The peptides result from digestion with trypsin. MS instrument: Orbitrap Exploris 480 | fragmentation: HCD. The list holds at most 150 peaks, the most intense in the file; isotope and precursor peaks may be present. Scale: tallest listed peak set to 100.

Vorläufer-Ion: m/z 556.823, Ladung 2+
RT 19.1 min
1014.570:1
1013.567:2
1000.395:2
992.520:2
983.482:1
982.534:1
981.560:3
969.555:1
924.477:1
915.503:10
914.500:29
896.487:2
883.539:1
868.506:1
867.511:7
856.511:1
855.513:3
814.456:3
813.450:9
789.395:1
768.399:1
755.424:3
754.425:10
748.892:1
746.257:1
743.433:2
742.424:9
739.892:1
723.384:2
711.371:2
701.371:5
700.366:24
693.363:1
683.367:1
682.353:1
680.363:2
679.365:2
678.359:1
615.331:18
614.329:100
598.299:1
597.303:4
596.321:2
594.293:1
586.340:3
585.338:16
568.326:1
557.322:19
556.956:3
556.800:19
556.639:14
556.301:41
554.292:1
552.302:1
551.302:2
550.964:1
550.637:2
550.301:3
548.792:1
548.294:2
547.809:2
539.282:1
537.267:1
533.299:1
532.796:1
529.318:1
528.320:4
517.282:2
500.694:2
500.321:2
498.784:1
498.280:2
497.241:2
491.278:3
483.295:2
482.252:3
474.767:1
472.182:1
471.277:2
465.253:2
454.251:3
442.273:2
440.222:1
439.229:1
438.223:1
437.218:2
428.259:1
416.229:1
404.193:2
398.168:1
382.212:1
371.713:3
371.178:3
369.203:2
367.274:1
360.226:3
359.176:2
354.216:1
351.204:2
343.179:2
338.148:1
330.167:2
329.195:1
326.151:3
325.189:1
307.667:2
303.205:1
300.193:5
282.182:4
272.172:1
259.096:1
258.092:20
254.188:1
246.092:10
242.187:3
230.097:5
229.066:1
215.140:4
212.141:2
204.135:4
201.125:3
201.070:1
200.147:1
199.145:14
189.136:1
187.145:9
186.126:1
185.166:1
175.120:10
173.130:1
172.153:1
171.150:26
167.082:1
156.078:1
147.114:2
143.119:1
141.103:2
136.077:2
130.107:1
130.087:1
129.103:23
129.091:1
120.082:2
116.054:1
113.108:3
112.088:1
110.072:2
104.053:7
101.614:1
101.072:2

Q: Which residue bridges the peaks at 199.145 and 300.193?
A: The spacing of 101.048 matches threonine (T), whose residue mass is 101.048.

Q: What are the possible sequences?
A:
1) VVTLDGPAGVGK, probability 99%

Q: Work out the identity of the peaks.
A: [(129.103, "y1-18"), (130.087, "y1-17"), (130.107, "y1-18 isotope"), (147.114, "y1"), (171.150, "a2"), (172.153, "a2 isotope"), (186.126, "y2-18"), (199.145, "b2"), (200.147, "b2 isotope"), (204.135, "y2"), (282.182, "b3-18"), (300.193, "b3"), (303.205, "y3"), (325.189, "internal PAGV"), (330.167, "internal TLD"), (360.226, "y4"), (382.212, "internal PAGVG"), (498.280, "y11-18^2+"), (498.784, "y11-18^2+ isotope"), (528.320, "y6"), (585.338, "y7"), (586.340, "y7 isotope"), (682.353, "y8-18"), (700.366, "y8"), (701.371, "y8 isotope"), (813.450, "y9"), (814.456, "y9 isotope"), (896.487, "y10-18"), (914.500, "y10"), (915.503, "y10 isotope"), (1013.567, "y11"), (1014.570, "y11 isotope")]

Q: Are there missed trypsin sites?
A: No site was missed.

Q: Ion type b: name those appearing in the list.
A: b2 and b3.

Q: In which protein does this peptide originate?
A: Cytidylate kinase (cmk, Q72DA1, Nitratidesulfovibrio vulgaris), residues 14 to 25.